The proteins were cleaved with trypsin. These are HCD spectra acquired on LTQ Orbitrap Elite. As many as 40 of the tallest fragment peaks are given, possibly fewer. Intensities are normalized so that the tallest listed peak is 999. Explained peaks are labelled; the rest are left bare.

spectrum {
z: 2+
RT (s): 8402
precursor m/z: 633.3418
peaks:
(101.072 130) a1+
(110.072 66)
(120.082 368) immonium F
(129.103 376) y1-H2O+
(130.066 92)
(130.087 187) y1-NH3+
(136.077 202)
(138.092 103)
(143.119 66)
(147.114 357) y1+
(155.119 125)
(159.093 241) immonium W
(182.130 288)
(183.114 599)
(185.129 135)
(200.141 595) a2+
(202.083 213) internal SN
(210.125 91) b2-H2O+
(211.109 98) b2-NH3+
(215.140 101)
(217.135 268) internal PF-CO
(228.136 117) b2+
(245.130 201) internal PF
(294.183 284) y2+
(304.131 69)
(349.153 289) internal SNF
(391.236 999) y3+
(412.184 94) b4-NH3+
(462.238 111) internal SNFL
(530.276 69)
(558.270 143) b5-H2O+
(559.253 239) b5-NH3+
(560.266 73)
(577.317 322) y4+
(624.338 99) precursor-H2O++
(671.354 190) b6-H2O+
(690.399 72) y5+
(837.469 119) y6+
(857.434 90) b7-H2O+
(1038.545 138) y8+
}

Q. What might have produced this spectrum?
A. QVSNFLWPFK [firm]

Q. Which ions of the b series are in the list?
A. b2.

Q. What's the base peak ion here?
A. The signal at m/z 391.236 is annotated y3+: the last 3 residues (PFK), charge 1+.

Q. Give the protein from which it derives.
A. Large ribosomal subunit protein uL30 (RPL7A, A0A1D8PDL6), residues 195 to 204.

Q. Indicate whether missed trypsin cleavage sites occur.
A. No, none.